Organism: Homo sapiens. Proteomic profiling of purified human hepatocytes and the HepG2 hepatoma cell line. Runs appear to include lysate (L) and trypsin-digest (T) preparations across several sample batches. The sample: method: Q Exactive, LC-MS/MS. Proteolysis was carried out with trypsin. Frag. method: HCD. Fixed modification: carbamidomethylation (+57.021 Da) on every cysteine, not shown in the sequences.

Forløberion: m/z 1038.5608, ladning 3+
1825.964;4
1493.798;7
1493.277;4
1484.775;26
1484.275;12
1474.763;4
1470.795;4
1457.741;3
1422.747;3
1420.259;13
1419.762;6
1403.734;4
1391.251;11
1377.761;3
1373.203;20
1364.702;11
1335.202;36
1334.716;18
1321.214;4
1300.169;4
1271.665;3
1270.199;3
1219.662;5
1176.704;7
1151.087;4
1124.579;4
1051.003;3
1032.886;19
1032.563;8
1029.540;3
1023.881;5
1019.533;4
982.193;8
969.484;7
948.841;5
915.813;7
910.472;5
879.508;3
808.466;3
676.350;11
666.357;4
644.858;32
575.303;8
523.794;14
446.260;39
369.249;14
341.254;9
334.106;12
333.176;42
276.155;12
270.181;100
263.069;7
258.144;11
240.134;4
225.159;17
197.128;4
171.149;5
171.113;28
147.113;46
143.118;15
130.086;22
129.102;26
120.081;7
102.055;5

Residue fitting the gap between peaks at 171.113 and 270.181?
A difference of 99.068 is observed; it matches valine (V), residue mass 99.068.

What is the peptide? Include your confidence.
GLVVPVIRNVEAMNFADIERTITELGEK, 99%

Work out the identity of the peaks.
102.055 (Imm-E) | 120.081 (Imm-F) | 129.102 (y1-H2O) | 130.086 (y1-NH3) | 143.118 (a2) | 147.113 (y1) | 171.113 (b2) | 197.128 (int(VP)) | 258.144 (y2-H2O) | 270.181 (b3) | 276.155 (y2) | 333.176 (y3) | 341.254 (a4) | 369.249 (b4) | 446.260 (y4) | 523.794 (y9²⁺) | 575.303 (y5) | 644.858 (y11²⁺) | 676.350 (y6) | 969.484 (y17²⁺) | 1032.563 (precursor-H2O³⁺) | 1032.886 (precursor-NH3³⁺) | 1176.704 (b11) | 1219.662 (b22²⁺) | 1334.716 (b24²⁺) | 1364.702 (y24-NH3²⁺) | 1373.203 (y24²⁺) | 1391.251 (b25²⁺) | 1403.734 (y12) | 1419.762 (b26²⁺) | 1420.259 (b26²⁺ iso1) | 1422.747 (y25²⁺) | 1457.741 (y13-NH3) | 1474.763 (y13) | 1484.275 (b27²⁺) | 1484.775 (b27²⁺ iso1) | 1825.964 (b17)

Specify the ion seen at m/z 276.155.
Ion: y2. m/z: 276.155. Corresponds to the last 2 residues (EK), charge 1+.